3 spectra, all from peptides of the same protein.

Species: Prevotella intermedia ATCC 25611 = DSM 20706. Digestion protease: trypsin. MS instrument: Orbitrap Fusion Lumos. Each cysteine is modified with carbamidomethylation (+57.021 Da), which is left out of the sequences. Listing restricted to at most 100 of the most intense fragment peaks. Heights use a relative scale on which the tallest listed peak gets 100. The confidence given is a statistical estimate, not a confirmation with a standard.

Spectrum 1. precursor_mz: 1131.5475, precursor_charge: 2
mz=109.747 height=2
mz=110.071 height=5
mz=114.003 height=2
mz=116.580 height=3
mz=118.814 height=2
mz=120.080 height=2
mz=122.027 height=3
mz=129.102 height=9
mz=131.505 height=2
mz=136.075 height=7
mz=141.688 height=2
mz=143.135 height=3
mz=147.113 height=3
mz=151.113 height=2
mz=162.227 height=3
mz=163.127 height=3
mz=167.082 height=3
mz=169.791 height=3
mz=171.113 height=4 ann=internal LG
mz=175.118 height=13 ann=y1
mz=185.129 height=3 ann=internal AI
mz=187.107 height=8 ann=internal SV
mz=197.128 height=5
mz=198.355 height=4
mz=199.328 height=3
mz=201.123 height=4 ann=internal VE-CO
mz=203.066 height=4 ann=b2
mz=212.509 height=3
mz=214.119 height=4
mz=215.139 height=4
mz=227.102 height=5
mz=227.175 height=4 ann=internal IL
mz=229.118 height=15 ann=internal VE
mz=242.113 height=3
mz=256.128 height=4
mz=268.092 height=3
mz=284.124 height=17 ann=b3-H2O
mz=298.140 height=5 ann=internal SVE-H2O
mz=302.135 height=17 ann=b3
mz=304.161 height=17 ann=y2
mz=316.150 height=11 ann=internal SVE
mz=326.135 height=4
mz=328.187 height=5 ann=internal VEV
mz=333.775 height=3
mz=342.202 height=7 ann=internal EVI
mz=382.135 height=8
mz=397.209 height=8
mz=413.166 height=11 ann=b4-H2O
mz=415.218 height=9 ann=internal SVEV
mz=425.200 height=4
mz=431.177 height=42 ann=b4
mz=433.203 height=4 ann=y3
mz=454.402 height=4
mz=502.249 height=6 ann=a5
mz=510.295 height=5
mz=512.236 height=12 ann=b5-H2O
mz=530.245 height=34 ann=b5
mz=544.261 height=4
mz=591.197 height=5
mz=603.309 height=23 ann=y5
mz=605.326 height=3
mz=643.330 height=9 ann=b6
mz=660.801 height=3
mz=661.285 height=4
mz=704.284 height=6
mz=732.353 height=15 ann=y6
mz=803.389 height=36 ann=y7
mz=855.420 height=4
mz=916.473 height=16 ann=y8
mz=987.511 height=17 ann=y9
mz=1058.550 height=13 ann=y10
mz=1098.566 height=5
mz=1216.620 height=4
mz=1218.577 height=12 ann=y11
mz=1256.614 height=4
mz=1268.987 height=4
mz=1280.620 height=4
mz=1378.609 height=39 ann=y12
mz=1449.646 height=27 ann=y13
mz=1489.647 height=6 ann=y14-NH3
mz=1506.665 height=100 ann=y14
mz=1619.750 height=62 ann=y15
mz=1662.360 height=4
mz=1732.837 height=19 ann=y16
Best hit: DSVEVILGACCAAIAEGLEER, probability 0.90

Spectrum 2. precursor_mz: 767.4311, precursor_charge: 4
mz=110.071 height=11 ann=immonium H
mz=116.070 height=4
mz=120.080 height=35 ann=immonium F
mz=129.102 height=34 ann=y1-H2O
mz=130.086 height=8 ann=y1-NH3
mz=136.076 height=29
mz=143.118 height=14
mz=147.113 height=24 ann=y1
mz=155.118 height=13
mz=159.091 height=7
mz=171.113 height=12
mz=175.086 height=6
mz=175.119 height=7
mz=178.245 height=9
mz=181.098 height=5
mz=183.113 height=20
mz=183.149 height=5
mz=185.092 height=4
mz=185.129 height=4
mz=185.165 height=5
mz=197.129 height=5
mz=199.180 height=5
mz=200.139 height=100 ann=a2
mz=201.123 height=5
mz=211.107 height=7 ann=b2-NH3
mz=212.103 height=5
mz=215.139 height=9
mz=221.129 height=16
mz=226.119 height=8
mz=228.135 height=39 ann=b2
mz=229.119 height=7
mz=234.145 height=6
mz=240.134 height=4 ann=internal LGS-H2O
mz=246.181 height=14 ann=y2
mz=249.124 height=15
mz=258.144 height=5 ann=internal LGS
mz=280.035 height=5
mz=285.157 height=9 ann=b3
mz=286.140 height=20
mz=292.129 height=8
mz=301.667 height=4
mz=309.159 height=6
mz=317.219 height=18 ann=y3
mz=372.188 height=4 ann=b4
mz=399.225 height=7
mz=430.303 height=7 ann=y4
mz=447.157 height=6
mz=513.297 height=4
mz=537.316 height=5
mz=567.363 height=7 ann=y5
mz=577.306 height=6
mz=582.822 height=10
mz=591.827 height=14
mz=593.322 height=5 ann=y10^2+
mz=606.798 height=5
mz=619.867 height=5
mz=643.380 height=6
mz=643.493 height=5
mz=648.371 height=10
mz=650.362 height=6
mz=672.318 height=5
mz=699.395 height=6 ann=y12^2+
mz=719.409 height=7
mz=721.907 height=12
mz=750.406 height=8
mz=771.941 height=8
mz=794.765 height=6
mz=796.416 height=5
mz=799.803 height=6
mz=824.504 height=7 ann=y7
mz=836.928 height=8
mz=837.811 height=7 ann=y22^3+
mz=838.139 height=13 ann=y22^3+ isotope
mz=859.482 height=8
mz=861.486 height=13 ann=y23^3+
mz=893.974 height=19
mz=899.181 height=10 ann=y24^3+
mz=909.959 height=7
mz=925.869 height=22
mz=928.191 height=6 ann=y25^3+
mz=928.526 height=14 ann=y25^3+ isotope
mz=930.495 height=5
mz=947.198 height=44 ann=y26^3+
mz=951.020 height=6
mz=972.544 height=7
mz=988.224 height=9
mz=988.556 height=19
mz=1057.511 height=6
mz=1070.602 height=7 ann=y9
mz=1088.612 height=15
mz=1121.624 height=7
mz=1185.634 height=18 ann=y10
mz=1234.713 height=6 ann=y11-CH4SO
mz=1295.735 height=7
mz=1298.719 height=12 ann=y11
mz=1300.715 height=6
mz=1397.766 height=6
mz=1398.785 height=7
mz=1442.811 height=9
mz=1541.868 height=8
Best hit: NLGSIADLTRLPSALFVIDVM(+15.99)KEHIAVK, probability 0.99

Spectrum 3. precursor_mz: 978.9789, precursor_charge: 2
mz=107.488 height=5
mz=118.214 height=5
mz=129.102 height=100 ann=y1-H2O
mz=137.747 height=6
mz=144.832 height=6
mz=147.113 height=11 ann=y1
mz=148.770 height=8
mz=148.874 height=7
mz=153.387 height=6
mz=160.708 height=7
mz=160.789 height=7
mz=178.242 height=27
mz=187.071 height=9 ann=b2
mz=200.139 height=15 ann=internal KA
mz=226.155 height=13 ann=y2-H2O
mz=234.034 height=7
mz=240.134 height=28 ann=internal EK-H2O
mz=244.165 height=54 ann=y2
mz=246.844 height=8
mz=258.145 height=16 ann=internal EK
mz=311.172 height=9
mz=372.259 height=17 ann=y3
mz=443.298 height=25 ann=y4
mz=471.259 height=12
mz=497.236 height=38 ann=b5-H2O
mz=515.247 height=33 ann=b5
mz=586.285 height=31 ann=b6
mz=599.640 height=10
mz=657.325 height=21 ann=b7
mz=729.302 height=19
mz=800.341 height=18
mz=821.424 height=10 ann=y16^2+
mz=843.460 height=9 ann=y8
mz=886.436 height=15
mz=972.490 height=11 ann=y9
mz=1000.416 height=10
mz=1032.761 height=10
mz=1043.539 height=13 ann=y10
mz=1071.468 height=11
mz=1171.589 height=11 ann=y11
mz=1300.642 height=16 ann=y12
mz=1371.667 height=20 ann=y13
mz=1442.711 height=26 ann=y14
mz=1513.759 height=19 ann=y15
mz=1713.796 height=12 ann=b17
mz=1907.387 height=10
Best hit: ADEKAAAEQAEEAAEAKPK, probability 0.99

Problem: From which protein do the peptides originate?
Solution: Small ribosomal subunit protein uS2 (rpsB, A0A2G9IGJ8).

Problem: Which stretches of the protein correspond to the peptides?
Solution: NLGSIADLTRLPSALFVIDVMKEHIAVK (147-174), DSVEVILGACCAAIAEGLEER (208-228), ADEKAAAEQAEEAAEAKPK (233-251).

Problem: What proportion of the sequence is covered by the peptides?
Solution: The sequence coverage is 68 of 280 residues, equal to 24%.